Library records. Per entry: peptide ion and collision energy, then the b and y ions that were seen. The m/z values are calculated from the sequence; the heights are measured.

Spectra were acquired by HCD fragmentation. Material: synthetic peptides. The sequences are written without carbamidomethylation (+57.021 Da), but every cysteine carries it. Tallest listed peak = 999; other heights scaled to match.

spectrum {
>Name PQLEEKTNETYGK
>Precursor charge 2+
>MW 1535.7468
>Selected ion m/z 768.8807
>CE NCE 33
peak_mz:147.113; intensity:359; id:y1
peak_mz:204.134; intensity:999; id:y2
peak_mz:226.119; intensity:369; id:b2
peak_mz:339.203; intensity:237; id:b3
peak_mz:367.198; intensity:20; id:y3
peak_mz:468.245; intensity:113; id:y4
peak_mz:535.262; intensity:30; id:y9^2
peak_mz:1069.516; intensity:256; id:y9
peak_mz:1333.627; intensity:297; id:b11
peak_mz:1390.649; intensity:240; id:b12
}

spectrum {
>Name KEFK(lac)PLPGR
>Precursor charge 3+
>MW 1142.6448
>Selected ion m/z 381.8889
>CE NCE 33
peak_mz:165.100; intensity:77; id:y3^2
peak_mz:175.119; intensity:435; id:y1
peak_mz:232.140; intensity:110; id:y2
peak_mz:258.145; intensity:11; id:b2
peak_mz:270.169; intensity:20; id:y5^2
peak_mz:303.168; intensity:37; id:b4^2
peak_mz:329.193; intensity:999; id:y3
peak_mz:351.695; intensity:40; id:b5^2
peak_mz:405.213; intensity:17; id:b3
peak_mz:442.277; intensity:94; id:y4
peak_mz:539.330; intensity:480; id:y5
peak_mz:605.329; intensity:19; id:b4
peak_mz:702.382; intensity:32; id:b5
}

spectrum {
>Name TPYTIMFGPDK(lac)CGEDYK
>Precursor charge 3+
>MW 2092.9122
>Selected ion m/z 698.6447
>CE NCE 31
peak_mz:147.113; intensity:430; id:y1
peak_mz:199.108; intensity:93; id:b2
peak_mz:310.176; intensity:999; id:y2
peak_mz:362.171; intensity:206; id:b3
peak_mz:425.203; intensity:206; id:y3
peak_mz:463.219; intensity:227; id:b4
peak_mz:543.724; intensity:3; id:y8^2
peak_mz:554.246; intensity:52; id:y4
peak_mz:576.303; intensity:451; id:b5
peak_mz:611.267; intensity:597; id:y5
peak_mz:620.761; intensity:560; id:y10^2
peak_mz:662.318; intensity:22; id:b11^2
peak_mz:707.343; intensity:490; id:b6
peak_mz:759.816; intensity:2; id:y12^2
peak_mz:854.412; intensity:100; id:b7
peak_mz:911.433; intensity:113; id:b8
peak_mz:1123.513; intensity:59; id:b10
peak_mz:1240.515; intensity:168; id:y10
peak_mz:1323.629; intensity:5; id:b11
}

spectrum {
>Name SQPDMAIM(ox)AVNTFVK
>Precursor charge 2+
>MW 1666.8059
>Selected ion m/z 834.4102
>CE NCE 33
peak_mz:147.113; intensity:461; id:y1
peak_mz:216.098; intensity:999; id:b2
peak_mz:246.181; intensity:255; id:y2
peak_mz:313.151; intensity:37; id:b3
peak_mz:393.250; intensity:172; id:y3
peak_mz:428.178; intensity:58; id:b4
peak_mz:494.297; intensity:226; id:y4
peak_mz:519.786; intensity:54; id:y9^2
peak_mz:559.218; intensity:40; id:b5
peak_mz:608.340; intensity:465; id:y5
peak_mz:630.255; intensity:56; id:b6
peak_mz:707.409; intensity:303; id:y6
peak_mz:726.865; intensity:279; id:y13^2
peak_mz:743.339; intensity:64; id:b7
peak_mz:778.446; intensity:596; id:y7
peak_mz:925.481; intensity:939; id:y8
peak_mz:1038.565; intensity:601; id:y9
peak_mz:1060.480; intensity:92; id:b10
peak_mz:1109.602; intensity:508; id:y10
peak_mz:1240.643; intensity:266; id:y11
peak_mz:1355.670; intensity:170; id:y12
peak_mz:1452.723; intensity:557; id:y13
}

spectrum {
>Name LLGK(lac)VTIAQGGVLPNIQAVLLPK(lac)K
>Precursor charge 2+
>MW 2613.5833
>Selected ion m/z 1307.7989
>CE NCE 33
peak_mz:227.175; intensity:129; id:b2
peak_mz:284.197; intensity:41; id:b3
peak_mz:347.229; intensity:135; id:y2
peak_mz:444.282; intensity:999; id:y3
peak_mz:484.313; intensity:278; id:b4
peak_mz:557.366; intensity:287; id:y4
peak_mz:583.381; intensity:103; id:b5
peak_mz:670.450; intensity:136; id:y5
peak_mz:684.429; intensity:77; id:b6
peak_mz:769.518; intensity:109; id:y6
peak_mz:797.513; intensity:53; id:b7
peak_mz:840.555; intensity:59; id:y7
peak_mz:1292.794; intensity:285; id:y11
peak_mz:1405.878; intensity:100; id:y12
peak_mz:1618.989; intensity:105; id:y15
peak_mz:1818.085; intensity:130; id:y17
}

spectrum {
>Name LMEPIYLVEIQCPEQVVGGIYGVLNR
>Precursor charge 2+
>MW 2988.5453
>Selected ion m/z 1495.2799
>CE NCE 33
peak_mz:175.119; intensity:248; id:y1
peak_mz:245.132; intensity:197; id:b2
peak_mz:289.162; intensity:100; id:y2
peak_mz:374.174; intensity:119; id:b3
peak_mz:402.246; intensity:183; id:y3
peak_mz:471.227; intensity:167; id:b4
peak_mz:501.314; intensity:41; id:y4
peak_mz:558.336; intensity:225; id:y5
peak_mz:584.311; intensity:97; id:b5
peak_mz:721.399; intensity:352; id:y6
peak_mz:747.375; intensity:238; id:b6
peak_mz:834.483; intensity:84; id:y7
peak_mz:860.459; intensity:138; id:b7
peak_mz:891.505; intensity:155; id:y8
peak_mz:948.526; intensity:636; id:y9
peak_mz:959.527; intensity:101; id:b8
peak_mz:1047.595; intensity:467; id:y10
peak_mz:1088.570; intensity:72; id:b9
peak_mz:1146.663; intensity:213; id:y11
peak_mz:1274.722; intensity:170; id:y12
peak_mz:1403.764; intensity:40; id:y13
peak_mz:1500.817; intensity:999; id:y14
peak_mz:1660.848; intensity:583; id:y15
peak_mz:1788.906; intensity:317; id:y16
peak_mz:1901.990; intensity:232; id:y17
}